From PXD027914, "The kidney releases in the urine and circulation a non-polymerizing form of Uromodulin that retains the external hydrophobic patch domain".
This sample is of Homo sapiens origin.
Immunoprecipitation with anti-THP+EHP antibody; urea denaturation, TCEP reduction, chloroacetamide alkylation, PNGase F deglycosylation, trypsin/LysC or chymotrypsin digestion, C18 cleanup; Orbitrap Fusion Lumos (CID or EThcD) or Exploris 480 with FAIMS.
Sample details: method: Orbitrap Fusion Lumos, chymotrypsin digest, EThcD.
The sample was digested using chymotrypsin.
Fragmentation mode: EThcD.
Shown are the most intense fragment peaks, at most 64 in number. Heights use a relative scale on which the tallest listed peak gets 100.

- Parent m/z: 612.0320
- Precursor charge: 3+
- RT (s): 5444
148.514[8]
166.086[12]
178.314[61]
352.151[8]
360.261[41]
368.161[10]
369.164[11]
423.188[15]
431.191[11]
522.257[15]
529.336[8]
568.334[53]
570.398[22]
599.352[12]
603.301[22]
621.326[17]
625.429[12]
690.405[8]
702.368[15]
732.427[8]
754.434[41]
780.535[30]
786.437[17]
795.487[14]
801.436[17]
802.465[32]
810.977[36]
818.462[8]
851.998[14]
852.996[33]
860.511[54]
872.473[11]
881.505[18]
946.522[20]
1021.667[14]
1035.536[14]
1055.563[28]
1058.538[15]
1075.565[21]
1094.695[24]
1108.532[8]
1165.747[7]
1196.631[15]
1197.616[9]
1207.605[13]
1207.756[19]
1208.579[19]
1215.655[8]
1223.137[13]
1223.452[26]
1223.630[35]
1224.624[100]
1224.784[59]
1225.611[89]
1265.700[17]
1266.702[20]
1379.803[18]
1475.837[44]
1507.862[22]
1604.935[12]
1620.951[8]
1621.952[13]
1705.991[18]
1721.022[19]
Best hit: LTKLPLPREGAEGQIVL
Assignment confidence: 99%
Modified residues: none
Elemental formula: C83H144N22O24
Precursor error: +1.0 ppm
Share of listed intensity explained: 37%
Backbone bonds with an ion: 10 of 16
Species: Homo sapiens
Measured neutral mass: 1833.074 Da
Order taken from the database: T2-K3, L4-P5, L6-P7, R8-E9, G10-E12
Peak assignments: 360.261 -> c3; 529.336 -> y5; 570.398 -> c5; 690.405 -> c13 2+; 754.434 -> c14 2+; 780.535 -> c7; 786.437 -> y8; 802.465 -> b15 2+; 810.977 -> c15 2+; 851.998 -> b16 2+; 852.996 -> z16 2+; 860.511 -> c16 2+; 1055.563 -> z10; 1265.700 -> z12; 1266.702 -> z12+H; 1379.803 -> c13; 1475.837 -> z14; 1507.862 -> c14; 1604.935 -> z15+H; 1620.951 -> c15; 1621.952 -> c15 isotope; 1705.991 -> z16+H